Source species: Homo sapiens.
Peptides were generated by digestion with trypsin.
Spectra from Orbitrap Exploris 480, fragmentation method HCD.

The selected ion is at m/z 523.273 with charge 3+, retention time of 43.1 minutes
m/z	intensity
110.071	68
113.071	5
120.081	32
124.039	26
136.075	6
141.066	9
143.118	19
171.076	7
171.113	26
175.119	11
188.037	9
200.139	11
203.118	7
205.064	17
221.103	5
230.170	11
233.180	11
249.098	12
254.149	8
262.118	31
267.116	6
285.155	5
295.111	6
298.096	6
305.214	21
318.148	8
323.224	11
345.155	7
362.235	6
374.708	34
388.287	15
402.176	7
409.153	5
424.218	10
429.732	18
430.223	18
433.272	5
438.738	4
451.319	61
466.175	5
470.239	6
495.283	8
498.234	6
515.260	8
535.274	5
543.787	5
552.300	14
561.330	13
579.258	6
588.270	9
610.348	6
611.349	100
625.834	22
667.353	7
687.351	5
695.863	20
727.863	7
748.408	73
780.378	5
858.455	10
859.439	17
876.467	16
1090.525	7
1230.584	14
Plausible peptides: {"LGM[Oxidation]FNIQHC[Carbamidomethyl]K[TMTpro]": 0.99}
Calculated mass: 1566.7971 Da; Matched intensity: 70%; Bond coverage: 9 of 9; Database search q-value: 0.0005
Peak assignments:
m/z 110.071: immonium H
m/z 120.081: immonium F
m/z 143.118: a2
m/z 171.113: b2
m/z 205.064: GM[Oxidation] internal
m/z 254.149: b3-64
m/z 262.118: FN internal
m/z 267.116: M[Oxidation]F-28 internal
m/z 295.111: M[Oxidation]F internal
m/z 298.096: HC[Carbamidomethyl] internal
m/z 305.214: tag ion
m/z 318.148: b3
m/z 374.708: y3^2+
m/z 409.153: M[Oxidation]FN internal
m/z 430.223: y4-17^2+
m/z 438.738: y4^2+
m/z 451.319: y1
m/z 466.175: GM[Oxidation]FN internal
m/z 495.283: y5^2+
m/z 515.260: b5-64
m/z 543.787: y6-17^2+
m/z 552.300: y6^2+
m/z 579.258: b5
m/z 611.349: y2
m/z 625.834: y7^2+
m/z 695.863: y9-64^2+
m/z 727.863: y9^2+
m/z 748.408: y3
m/z 858.455: y4-18
m/z 859.439: y4-17
m/z 876.467: y4